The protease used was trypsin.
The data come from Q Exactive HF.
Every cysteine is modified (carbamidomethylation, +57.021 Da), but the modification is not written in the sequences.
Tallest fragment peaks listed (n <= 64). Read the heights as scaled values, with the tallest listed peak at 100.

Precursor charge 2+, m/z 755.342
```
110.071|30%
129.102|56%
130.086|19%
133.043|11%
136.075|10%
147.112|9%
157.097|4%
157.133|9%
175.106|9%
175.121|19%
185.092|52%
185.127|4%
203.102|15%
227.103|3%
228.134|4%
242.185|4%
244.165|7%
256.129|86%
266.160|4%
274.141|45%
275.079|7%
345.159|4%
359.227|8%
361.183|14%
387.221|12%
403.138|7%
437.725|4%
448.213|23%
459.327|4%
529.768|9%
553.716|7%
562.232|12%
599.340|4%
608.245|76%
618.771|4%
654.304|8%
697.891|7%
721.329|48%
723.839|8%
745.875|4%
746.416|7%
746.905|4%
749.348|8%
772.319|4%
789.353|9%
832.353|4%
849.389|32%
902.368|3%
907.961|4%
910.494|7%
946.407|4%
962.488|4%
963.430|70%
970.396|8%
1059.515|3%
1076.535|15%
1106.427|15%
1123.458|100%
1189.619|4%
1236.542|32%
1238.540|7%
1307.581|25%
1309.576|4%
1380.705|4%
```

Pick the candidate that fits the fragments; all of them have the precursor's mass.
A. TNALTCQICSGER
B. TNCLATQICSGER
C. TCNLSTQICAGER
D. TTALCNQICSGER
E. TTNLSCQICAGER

Answer D: TTALCNQICSGER. Count of matched b and y ions: 7 for A, 7 for B, 2 for C, 16 for D and 5 for E.

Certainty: 99%
Fragment ions: 175.121 y1 +R; 361.183 y3 +GE; 448.213 y4 +S; 608.245 y5 +C; 721.329 y6 +I; 849.389 y7 +Q; 963.430 y8 +N; 1123.458 y9 +C; 562.232 y9^2; 1236.542 y10 +L; 618.771 y10^2; 1307.581 y11 +A; 203.102 b2 +TT; 274.141 b3 +A; 387.221 b4 +L; 789.353 b7 +CNQ; 832.353 y7-NH3; 946.407 y8-NH3; 1106.427 y9-NH3; 553.716 y9-NH3^2; 185.092 b2-H2O; 256.129 b3-H2O; 772.319 b7-NH3; 175.106 a2; 359.227 a4; 157.133 AL-CO internal; 185.127 AL internal; 275.079 CN internal; 345.159 ALC internal; 403.138 CNQ internal; 133.043 immonium C(cam)